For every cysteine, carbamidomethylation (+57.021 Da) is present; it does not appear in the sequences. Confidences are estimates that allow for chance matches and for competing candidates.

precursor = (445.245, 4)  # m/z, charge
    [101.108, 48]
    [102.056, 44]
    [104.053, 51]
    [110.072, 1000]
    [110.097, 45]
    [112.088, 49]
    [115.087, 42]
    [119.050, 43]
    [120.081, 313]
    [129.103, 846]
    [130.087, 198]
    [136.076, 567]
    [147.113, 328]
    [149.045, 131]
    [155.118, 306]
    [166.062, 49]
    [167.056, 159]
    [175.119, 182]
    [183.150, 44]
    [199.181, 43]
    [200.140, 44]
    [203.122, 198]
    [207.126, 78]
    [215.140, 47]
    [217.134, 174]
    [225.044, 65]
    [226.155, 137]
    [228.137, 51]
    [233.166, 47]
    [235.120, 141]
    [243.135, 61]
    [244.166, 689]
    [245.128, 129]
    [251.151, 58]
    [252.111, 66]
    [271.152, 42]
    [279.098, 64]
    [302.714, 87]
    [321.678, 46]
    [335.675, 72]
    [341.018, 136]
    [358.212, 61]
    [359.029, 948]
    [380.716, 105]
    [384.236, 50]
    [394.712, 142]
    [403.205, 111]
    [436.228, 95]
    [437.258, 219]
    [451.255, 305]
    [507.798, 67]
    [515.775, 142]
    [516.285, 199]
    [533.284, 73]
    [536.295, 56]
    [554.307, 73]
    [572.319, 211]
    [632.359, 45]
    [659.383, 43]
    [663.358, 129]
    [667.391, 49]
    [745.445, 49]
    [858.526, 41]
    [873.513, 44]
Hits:
#1 LNRPVSPHLEIYDPK 99%
Source protein: Succinate dehydrogenase cytochrome b560 subunit (tca-11, Q7S1S2) | Position in protein: 54-68 | Order not shown by the fragments: L1-N2, P4-S6, P7-H8, I11-D13
Ion assignments:
m/z 101.108: K immonium
m/z 102.056: E immonium
m/z 110.072: H immonium
m/z 112.088: R-NH3 immonium
m/z 129.103: y1-H2O
m/z 130.087: y1-NH3
m/z 136.076: Y immonium
m/z 147.113: y1
m/z 200.140: a2
m/z 226.155: y2-H2O
m/z 228.137: b2
m/z 244.166: y2
m/z 384.236: b3
m/z 451.255: b8²⁺
m/z 507.798: b9²⁺
m/z 572.319: b10²⁺
m/z 667.391: b6

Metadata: The sample was sourced from Neurospora crassa. Sample details: strain: FGSC 2489; genotype: wild type; medium: Vogel's salts, pre-grown on 2% sucrose; treatment: D-xylose; dose: 2 mM; time: 2 minute; extract: IMAC phosphopeptide enrichment. Peptides were produced with trypsin as the protease. What were the spectra measured on? Q Exactive.